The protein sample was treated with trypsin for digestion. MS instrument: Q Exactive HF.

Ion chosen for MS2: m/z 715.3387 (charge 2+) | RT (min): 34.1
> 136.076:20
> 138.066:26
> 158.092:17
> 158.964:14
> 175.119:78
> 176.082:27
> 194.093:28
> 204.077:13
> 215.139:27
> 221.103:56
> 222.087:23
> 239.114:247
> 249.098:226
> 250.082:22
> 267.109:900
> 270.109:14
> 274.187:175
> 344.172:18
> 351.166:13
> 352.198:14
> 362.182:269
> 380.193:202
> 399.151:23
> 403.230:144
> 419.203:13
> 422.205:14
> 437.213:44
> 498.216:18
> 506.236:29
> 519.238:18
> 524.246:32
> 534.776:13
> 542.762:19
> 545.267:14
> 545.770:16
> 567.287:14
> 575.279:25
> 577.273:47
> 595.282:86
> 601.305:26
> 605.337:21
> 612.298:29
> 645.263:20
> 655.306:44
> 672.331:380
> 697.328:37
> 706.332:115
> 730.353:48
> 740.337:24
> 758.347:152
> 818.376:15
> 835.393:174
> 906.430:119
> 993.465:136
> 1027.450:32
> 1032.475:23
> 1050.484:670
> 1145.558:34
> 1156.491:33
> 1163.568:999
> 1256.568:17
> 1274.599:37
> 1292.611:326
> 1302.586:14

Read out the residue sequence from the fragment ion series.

Precursor neutral mass is 1428.663 Da (m/z 715.3387, charge state 2+).

y series, C-terminal residue first, counted from water plus a proton (19.018):
y1 175.119: +156.101 = R
y2 274.187: +99.068 = V
y3 403.230: +129.043 = E
y5 575.279: +172.049 = a gap consistent with D + G
y6 672.331: +97.052 = P
y7 835.393: +163.062 = Y
y8 906.430: +71.037 = A
y9 993.465: +87.035 = S
y10 1050.484: +57.019 = G
y11 1163.568: +113.084 = L/I
y12 1292.611: +129.043 = E
Gap from the last y ion to MH+: 137.06 = H

Start at 1.007 (a proton) and follow the b series from the N-terminus:
b2 267.109: +266.102 = a gap consistent with E + H
b3 380.193: +113.084 = L/I
b4 437.213: +57.020 = G
b5 524.246: +87.033 = S
b6 595.282: +71.036 = A
b7 758.347: +163.065 = Y
b ion 1027.450: +269.103 = residues not identified by this step
b ion 1156.491: +129.041 = E
What remains between the final b ion and the whole peptide (MH+, less water)? 255.17 = a gap consistent with R + V

These steps get as far as HELGSAYP(172.049 Da)EVR, leaving the gaps open. L stands for leucine or isoleucine, which have the same mass.

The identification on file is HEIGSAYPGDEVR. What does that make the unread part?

The gap of 172.049 is GD, calculated 172.048.
The peptide's calculated mass is 1428.663 Da.

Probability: 0.99
Explained peaks: y1 (175.119), y2 (274.187), y3 (403.230), y5 (575.279), y6 (672.331), y7 (835.393), y8 (906.430), y9 (993.465), y10 (1050.484), y11 (1163.568), y12 (1292.611), b2 (267.109), b3 (380.193), b4 (437.213), b5 (524.246), b6 (595.282), b7 (758.347), b10 (1027.450), b11 (1156.491), y1-NH3 (158.092), y6-NH3 (655.306), y10-H2O (1032.475), y11-H2O (1145.558), y12-H2O (1274.599), b2-H2O (249.098), b3-H2O (362.182), b4-H2O (419.203), b5-H2O (506.236), b6-H2O (577.273), b7-H2O (740.337), a2 (239.114), a3 (352.198), a6 (567.287), a7 (730.353), parent-H2O^2 (706.332), internal PGD (270.109), internal PGDE (399.151), internal PGDEV (498.216), immonium Y (136.076)